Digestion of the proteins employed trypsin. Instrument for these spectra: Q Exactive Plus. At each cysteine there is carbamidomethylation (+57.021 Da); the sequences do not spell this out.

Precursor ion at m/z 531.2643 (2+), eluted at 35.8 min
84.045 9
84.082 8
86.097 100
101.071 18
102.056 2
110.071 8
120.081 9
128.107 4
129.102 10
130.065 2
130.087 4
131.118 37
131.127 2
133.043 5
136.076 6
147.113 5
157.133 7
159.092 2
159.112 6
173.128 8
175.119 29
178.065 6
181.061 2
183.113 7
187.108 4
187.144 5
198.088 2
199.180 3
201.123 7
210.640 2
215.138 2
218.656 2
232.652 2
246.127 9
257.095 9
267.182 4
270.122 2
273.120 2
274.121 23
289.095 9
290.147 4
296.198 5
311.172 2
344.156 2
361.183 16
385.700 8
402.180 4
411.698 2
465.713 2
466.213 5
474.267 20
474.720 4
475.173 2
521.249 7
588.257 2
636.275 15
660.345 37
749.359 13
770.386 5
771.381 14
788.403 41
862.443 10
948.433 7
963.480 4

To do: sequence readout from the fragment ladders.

The precursor, m/z 531.2643 with charge state 2+, has neutral mass 1060.514 Da.

y ions read from the C-terminal end; the starting point is water plus a proton (19.018):
y1 175.119: +156.101 = R
y2 290.147: +115.028 = D
y3 361.183: +71.036 = A
y4 474.267: +113.084 = L/I
y5 660.345: +186.078 = W
y6 788.403: +128.058 = Q
y7 948.433: +160.030 = C(+57.02)
Spacing between the final y ion and MH+: 113.09 = L/I

The b-ion series, read from the N-terminus, with a start of 1.007 (one proton):
b2 274.121: +273.114 = perhaps C(+57.02) + L/I, or S + W (order unknown)
b3 402.180: +128.059 = Q
b4 588.257: +186.077 = W

LCQWLADR matches; calculated mass 1060.512 Da. Caveat: nothing in these steps tells L from I.

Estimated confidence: 0.99
Assigned peaks:
imm Q-NH3: 84.045
imm L/I: 86.097
imm Q: 101.071
imm C(cam): 133.043
imm W: 159.092
y1: 175.119
a2: 246.127
y2-NH3: 273.120
b2: 274.121
int CQ: 289.095
y2: 290.147
y3-NH3: 344.156
y3: 361.183
y6-H2O(2+): 385.700
b3: 402.180
y7-H2O(2+): 465.713
y7-NH3(2+): 466.213
y4: 474.267
y7(2+): 474.720
int CQW: 475.173
b4: 588.257
y5: 660.345
y6-H2O: 770.386
y6-NH3: 771.381
y6: 788.403
y7: 948.433